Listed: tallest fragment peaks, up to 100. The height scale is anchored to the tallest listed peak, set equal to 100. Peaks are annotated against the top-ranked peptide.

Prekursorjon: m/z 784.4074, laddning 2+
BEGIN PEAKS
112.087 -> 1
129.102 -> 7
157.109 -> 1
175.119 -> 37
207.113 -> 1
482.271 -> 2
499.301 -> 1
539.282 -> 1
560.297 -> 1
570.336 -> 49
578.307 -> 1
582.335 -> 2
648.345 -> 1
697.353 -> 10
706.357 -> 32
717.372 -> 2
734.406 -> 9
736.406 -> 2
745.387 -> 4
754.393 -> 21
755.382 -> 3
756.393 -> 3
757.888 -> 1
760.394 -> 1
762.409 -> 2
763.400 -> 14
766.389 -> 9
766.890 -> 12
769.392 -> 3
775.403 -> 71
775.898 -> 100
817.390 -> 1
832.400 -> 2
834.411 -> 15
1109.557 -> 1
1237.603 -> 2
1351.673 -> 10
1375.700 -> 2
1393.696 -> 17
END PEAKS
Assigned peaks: 775.898 parent-NH3 2+ | 775.403 parent-H2O 2+ | 175.119 y1 | 1393.696 b12 | 834.411 b8 | 697.353 b12 2+ | 734.406 y5 | 1237.603 b11 | 832.400 y6-NH3 | 560.297 QFQR internal | 648.345 b6 | 112.087 imm R-NH3 | 157.109 y1-H2O | 207.113 a2 | 817.390 b8-NH3
ID: SFSGLRADQFQRR 90%
Modified residues: none
Theoretical neutral mass: 1566.8015 Da
Share of listed intensity explained: 59%
Cleavages seen: 4 of 12
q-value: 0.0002

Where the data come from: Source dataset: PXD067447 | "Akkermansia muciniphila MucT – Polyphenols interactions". The specimen is from Akkermansia muciniphila ATCC BAA-835. Experimental condition: strain: MucT (ATCC BAA-835); material: cells; medium: basal medium; treatment: vehicle control; time: 12 h. Proteins were subjected to digestion with trypsin. MS2 spectra: HCD, acquired on Orbitrap Exploris 480.